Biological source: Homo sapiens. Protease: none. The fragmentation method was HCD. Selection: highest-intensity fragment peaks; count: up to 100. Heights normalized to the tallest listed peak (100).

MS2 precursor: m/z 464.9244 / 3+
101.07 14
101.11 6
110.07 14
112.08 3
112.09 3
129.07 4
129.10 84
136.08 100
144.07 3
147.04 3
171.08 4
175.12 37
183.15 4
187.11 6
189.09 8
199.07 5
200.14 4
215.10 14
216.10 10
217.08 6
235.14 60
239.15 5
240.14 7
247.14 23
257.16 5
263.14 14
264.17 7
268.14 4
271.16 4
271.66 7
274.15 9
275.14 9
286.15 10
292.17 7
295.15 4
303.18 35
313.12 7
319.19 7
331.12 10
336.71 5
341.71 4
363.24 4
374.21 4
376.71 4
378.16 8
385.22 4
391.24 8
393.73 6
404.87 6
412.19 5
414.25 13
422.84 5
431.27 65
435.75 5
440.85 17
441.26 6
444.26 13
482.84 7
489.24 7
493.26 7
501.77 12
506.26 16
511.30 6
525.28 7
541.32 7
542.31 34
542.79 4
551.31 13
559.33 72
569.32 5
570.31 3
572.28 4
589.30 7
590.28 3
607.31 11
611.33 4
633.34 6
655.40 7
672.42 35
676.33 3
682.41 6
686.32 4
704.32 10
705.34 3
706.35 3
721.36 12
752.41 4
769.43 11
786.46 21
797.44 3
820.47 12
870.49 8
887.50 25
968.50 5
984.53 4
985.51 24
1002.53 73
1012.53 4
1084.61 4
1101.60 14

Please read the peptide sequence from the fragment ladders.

For precursor m/z 464.9244 and charge 3+: neutral mass 1391.751 Da.

From the C-terminus, the y series, with water plus one proton (19.018) as its origin:
y1 175.12: +156.10 = R
y2 303.18: +128.06 = Q
y3 431.27: +128.09 = K
y4 559.33: +128.06 = Q
y5 672.42: +113.09 = L/I
y6 786.46: +114.04 = N
y7 887.50: +101.04 = T
y8 1002.53: +115.03 = D
y9 1101.60: +99.07 = V
Spacing between the final y ion and MH+: 291.16 = maybe K + Y; order not shown

The b ions, taken from the N-terminus, build up from a proton (1.007):
b2 292.17: +291.16 = maybe K + Y; order not shown
b3 391.24: +99.07 = V
b4 506.26: +115.02 = D
b5 607.31: +101.05 = T
b6 721.36: +114.05 = N

These steps get as far as [291.16]VDTNLQKQR, leaving the gaps open. L is written for L/I.

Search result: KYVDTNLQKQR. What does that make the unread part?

291.16 = KY (calculated 291.158)
The whole peptide comes to 1391.752 Da, against 1391.751 measured.

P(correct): 0.99
Matched peaks: 101.07: imm(Q), 101.11: a1, 112.09: imm(R-NH3), 136.08: imm(Y), 175.12: y1, 187.11: int VD-CO, 189.09: int DT-CO, 199.07: int DT-H2O, 215.10: int VD, 216.10: int TN, 217.08: int DT, 235.14: int YV-CO, 257.16: int QK, 263.14: int YV, 264.17: a2, 271.66: y4-NH3 2+, 274.15: b2-H2O, 275.14: b2-NH3, 286.15: y2-NH3, 292.17: b2, 295.15: b5-H2O 2+, 303.18: y2, 313.12: int DTN-H2O, 331.12: int DTN, 336.71: y5 2+, 363.24: a3, 374.21: b3-NH3, 378.16: int YVD, 385.22: y6-NH3 2+, 391.24: b3, 393.73: y6 2+, 414.25: y3-NH3, 431.27: y3, 435.75: y7-NH3 2+, 444.26: y7 2+, 489.24: b4-NH3, 493.26: y8-NH3 2+, 501.77: y8 2+, 506.26: b4, 541.32: y4-H2O, 542.31: y4-NH3, 542.79: y9-NH3 2+, 551.31: y9 2+, 559.33: y4, 589.30: b5-H2O, 590.28: b5-NH3, 607.31: b5, 672.42: y5, 704.32: b6-NH3, 721.36: b6, 769.43: y6-NH3, 786.46: y6, 870.49: y7-NH3, 887.50: y7, 984.53: y8-H2O, 985.51: y8-NH3, 1002.53: y8, 1101.60: y9